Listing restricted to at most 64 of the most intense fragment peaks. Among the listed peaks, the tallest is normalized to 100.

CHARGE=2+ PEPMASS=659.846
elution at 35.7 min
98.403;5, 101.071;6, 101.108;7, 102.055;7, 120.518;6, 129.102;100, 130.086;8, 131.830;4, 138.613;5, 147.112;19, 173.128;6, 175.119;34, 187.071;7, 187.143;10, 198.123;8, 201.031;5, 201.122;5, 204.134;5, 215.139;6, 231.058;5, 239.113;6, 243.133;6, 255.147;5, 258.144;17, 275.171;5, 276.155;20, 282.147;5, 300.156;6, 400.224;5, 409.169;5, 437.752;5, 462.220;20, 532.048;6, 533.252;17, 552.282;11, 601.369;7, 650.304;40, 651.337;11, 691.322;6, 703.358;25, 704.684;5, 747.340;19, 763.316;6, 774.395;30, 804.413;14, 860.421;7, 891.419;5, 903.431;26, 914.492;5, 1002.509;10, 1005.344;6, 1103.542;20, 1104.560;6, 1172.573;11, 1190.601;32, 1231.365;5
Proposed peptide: KSTVEAGIAGEEK
Confidence: 0.99
Modifications: none | Theoretical neutral mass: 1317.6776 Da | Taxon: Mus musculus | Measured neutral mass: 1317.677 Da | Residues whose order the peaks leave open: G7-I8
Interpreted peaks: 147.112 is y1, 276.155 is y2, 462.220 is y4, 533.252 is y5, 703.358 is y7, 774.395 is y8, 903.431 is y9, 1002.509 is y10, 1103.542 is y11, 552.282 is y11^2, 1190.601 is y12, 914.492 is b10, 1172.573 is b12, 129.102 is y1-H2O, 130.086 is y1-NH3, 258.144 is y2-H2O, 198.123 is b2-H2O, 300.156 is b3-NH3, 101.108 is a1, 651.337 is precursor-NH3^2, 173.128 is internal-TV-CO, 187.071 is internal-GE, 201.122 is internal-TV, 102.055 is imm E

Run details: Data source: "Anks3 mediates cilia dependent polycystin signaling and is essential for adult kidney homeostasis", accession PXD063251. Sample source (organism): Mus musculus. Recorded for this sample: strain: Pkd1 flox/flox; Pax8rtTA; TetOCre; material: primary kidney cell culture; extract: anti-Anks3 immunoprecipitate, 75 kDa gel band. The digesting enzyme was trypsin. Instrument used: Q Exactive Plus.